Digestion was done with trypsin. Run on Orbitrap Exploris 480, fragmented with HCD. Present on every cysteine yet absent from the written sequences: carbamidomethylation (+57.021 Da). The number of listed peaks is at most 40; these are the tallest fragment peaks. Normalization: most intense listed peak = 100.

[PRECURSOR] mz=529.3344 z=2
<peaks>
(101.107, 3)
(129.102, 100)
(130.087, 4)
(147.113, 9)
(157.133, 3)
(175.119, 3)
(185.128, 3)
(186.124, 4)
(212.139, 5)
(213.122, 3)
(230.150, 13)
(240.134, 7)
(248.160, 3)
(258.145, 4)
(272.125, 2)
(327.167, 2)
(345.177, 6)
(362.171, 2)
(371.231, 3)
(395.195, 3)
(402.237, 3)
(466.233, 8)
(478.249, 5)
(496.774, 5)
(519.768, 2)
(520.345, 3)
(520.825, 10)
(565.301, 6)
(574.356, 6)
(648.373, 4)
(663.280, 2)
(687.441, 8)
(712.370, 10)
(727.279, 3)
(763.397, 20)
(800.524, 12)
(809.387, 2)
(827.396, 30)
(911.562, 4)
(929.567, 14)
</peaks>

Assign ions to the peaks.
y1+ +K = 147.113, y5+ = 574.356, y6+ +I = 687.441, y7+ +I = 800.524, y8+ +E = 929.567, b2+ +KE = 258.145, b3+ +I = 371.231, b8+ = 911.562, y1-H2O+ = 129.102, y1-NH3+ = 130.087, b2-H2O+ = 240.134, a1+ = 101.107, a2+ = 230.150, prec-NH3++ = 520.825

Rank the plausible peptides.
KEIIGKLEK
Estimated confidence: 99%
Could also be: none found
Probable second peptide in the scan: TKDFVAM(ox)TK [z=2] - y2+ = 248.160, b3+ = 345.177, y3+ = 395.195, y4+ = 466.233, y5+ = 565.301, y6+ = 712.370, b7+ = 809.387, y7+ = 827.396